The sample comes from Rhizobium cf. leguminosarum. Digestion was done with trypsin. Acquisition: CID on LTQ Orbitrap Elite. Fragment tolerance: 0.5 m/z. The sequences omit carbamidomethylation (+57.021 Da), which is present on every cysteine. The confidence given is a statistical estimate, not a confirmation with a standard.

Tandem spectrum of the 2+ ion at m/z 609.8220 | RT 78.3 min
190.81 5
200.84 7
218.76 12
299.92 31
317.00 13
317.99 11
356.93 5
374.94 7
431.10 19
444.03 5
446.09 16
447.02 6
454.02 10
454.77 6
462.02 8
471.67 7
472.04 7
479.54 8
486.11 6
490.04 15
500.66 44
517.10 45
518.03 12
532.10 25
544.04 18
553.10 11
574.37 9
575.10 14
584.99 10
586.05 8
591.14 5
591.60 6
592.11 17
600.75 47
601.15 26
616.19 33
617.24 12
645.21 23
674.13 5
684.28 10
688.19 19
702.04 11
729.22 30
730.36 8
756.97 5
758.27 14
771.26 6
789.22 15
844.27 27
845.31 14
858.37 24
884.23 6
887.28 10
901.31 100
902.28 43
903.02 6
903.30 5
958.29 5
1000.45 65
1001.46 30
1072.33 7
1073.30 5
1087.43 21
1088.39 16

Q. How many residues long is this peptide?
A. Peptide length = 12 residues.

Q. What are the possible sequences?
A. MSVGDIVAEGLK
Match probability: 0.99

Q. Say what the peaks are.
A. y3 at 317.00; y4 at 446.09; y5 at 517.10; y6 at 616.19; y7 at 729.22; y8 at 844.27; y9 at 901.31; y10 at 1000.45; y10^2+ at 500.66; y11 at 1087.43; b3 at 317.99; b4 at 374.94; b5 at 490.04; b11 at 1072.33; b2-H2O at 200.84; b3-H2O at 299.92; b4-H2O at 356.93; b5-H2O at 472.04; a2 at 190.81; a5 at 462.02; a6 at 575.10; a7 at 674.13; precursor-H2O^2+ at 600.75; y4 M+1 at 447.02; y5 M+1 at 518.03; y6 M+1 at 617.24; y7 M+1 at 730.36; y8 M+1 at 845.31; y10 M+1 at 1001.46; b11 M+1 at 1073.30; y11 M+1 at 1088.39